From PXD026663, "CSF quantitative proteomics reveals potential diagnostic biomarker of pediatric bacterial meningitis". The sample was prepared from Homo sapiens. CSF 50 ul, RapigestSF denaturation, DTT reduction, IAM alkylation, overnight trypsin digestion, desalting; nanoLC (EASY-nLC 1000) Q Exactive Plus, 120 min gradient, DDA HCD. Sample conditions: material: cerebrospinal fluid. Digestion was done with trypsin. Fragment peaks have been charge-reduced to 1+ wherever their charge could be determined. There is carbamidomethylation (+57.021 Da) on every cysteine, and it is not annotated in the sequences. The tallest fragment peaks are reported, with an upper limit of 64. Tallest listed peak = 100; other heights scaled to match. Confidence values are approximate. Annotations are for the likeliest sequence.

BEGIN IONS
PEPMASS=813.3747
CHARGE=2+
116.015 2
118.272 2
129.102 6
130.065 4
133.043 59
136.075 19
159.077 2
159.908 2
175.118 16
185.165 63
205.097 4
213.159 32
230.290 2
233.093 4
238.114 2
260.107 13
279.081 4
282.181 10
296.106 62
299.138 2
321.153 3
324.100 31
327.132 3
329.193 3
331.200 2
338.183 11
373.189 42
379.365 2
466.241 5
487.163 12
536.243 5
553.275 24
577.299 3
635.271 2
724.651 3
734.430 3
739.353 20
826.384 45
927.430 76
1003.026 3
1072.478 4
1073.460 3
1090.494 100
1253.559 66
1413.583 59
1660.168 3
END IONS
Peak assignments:
ion	m/z
y1+	175.118
y2+	338.183
y3+	466.241
y4+	553.275
y5+	739.353
y6+	826.384
y7+	927.430
y8+	1090.494
y9+	1253.559
y10+	1413.583
b2+	213.159
b3+	373.189
y2-NH3+	321.153
y8-H2O+	1072.478
a2+	185.165
int(VC)	260.107
int(CY-CO)	296.106
int(YY-CO)	299.138
int(CY)	324.100
int(YY)	327.132
int(CYY)	487.163
imm C(cam)	133.043
imm Y	136.075
Leading candidate: LVCYYTSWSQYR 99%
Molecular formula: C75H104N18O21S
Error: +0.3 ppm
Intensity explained: 91%
Bond coverage: 10 of 11
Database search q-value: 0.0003
Neutral mass: 1624.735 Da
Order taken from the database: L1-V2